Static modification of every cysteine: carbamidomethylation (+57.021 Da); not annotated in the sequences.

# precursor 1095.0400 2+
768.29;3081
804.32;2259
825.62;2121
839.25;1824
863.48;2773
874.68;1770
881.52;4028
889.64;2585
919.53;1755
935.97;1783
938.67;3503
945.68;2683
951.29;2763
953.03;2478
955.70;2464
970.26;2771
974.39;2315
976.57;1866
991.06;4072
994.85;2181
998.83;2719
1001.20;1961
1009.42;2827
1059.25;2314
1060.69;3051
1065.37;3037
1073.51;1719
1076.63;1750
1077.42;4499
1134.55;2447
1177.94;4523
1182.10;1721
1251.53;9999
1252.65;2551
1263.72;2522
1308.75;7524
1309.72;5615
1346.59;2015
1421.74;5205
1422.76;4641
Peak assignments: b6 or y15 2+ 768.29; b7-H2O 863.48; b7 881.52; b8 938.67; y9 955.70; y12 1251.53; y12 isotope 1252.65; y13 1308.75; y13 isotope 1309.72; y14 1421.74; y14 isotope 1422.76
Putative peptide: YFNVMILGPAQSPYEGGAFK (prob. 0.60)
Neutral mass: 2188.065 Da

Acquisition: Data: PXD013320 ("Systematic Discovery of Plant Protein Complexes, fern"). The sample derives from Ceratopteris richardii. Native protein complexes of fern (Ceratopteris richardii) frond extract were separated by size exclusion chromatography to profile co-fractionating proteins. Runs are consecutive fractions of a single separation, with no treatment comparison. The sample: run type: fraction series; material: frond extract; extract: native extract, size exclusion chromatography. Protein cleavage by trypsin. Instrument: Orbitrap Fusion. MS2 resolution: low (0.5 m/z tolerance).